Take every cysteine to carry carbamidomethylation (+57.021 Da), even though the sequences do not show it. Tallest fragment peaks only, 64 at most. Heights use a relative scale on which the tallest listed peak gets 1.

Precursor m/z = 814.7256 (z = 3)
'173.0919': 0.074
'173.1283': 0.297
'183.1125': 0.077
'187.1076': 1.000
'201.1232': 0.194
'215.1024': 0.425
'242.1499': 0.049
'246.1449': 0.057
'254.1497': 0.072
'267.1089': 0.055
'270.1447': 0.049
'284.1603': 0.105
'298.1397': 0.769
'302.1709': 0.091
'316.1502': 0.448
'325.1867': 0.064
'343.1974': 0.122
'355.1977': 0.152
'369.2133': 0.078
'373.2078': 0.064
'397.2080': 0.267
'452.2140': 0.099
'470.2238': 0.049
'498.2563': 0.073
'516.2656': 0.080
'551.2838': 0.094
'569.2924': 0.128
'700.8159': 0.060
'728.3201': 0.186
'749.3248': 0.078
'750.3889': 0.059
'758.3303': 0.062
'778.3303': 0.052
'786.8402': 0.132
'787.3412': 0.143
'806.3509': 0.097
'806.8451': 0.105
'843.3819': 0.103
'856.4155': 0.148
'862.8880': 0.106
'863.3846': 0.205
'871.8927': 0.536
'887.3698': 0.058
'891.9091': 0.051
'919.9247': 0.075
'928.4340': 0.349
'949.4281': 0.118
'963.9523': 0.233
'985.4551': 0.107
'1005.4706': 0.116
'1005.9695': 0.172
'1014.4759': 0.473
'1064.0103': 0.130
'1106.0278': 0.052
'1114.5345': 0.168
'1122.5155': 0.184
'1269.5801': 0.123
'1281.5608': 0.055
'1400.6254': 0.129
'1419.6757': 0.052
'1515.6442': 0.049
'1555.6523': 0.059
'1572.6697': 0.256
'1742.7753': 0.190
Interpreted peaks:
173.0919 → int TA
173.1283 → int VT-CO
183.1125 → int VT-H2O
187.1076 → a2+
201.1232 → int VT
215.1024 → b2+
242.1499 → int AIG
246.1449 → y2+
267.1089 → int HE
284.1603 → int TVT-H2O
298.1397 → b3-H2O+
302.1709 → int TVT
316.1502 → b3+
343.1974 → int TAIG
373.2078 → int TVTA
397.2080 → b4-H2O+
498.2563 → b5-H2O+
516.2656 → b5+
569.2924 → b6-H2O+
700.8159 → y11++
728.3201 → y6+
749.3248 → y12-H2O++
758.3303 → y12++
778.3303 → y13-NH3++
786.8402 → y13++
787.3412 → y13++ M+1
843.3819 → y14++
856.4155 → y7+
862.8880 → y15-H2O++
863.3846 → y15-NH3++
871.8927 → y15++
919.9247 → y16-NH3++
928.4340 → y16++
963.9523 → y17++
985.4551 → y8+
1005.4706 → y18-H2O++
1005.9695 → y18-NH3++
1014.4759 → y18++
1064.0103 → y19++
1106.0278 → y20-NH3++
1114.5345 → y20++
1122.5155 → y9+
1269.5801 → y10+
1400.6254 → y11+
1515.6442 → y12+
1555.6523 → y13-NH3+
1572.6697 → y13+
1742.7753 → y15+
What it could be:
* DVTVTAIGIGDMFHEKHESENL	99%
Chemical formula: C105H164N28O37S; Intensity explained: 88%; Bonds covered: 16 of 21; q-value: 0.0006; Taxon: Homo sapiens; Precursor neutral mass: 2441.155 Da

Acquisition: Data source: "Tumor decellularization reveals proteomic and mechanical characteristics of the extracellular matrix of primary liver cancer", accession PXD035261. The sample was obtained from Homo sapiens. Protease for the digest: trypsin. Peptides were fragmented with HCD and the spectra were recorded on Orbitrap Fusion Lumos.